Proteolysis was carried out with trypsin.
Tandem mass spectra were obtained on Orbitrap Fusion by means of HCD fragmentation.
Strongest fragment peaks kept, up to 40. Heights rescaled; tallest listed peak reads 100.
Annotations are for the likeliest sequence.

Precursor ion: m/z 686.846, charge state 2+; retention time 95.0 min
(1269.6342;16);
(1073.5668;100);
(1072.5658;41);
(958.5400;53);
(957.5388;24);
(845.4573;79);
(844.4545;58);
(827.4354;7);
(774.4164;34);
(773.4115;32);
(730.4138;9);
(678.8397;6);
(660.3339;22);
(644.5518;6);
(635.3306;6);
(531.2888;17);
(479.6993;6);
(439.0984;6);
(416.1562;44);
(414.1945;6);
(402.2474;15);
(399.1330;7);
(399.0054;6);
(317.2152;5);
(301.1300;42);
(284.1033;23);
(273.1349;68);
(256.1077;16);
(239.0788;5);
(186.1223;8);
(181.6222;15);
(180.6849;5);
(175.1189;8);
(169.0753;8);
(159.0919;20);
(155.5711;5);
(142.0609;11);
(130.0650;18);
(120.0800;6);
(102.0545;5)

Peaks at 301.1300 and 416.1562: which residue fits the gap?
The step is 115.0262; aspartate (D) has residue mass 115.0269 and matches it.

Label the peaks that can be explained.
y1 at 175.1189 | y3 at 402.2474 | y4 at 531.2888 | y5 at 660.3339 | y6 at 773.4115 | y7 at 844.4545 | y8 at 957.5388 | y9 at 1072.5658 | b2 at 301.1300 | b3 at 416.1562 | y7-NH3 at 827.4354 | b2-NH3 at 284.1033 | b3-NH3 at 399.1330 | a2 at 273.1349 | E immonium at 102.0545 | W immonium at 159.0919

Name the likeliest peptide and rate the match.
NWDIALEELNR (99%)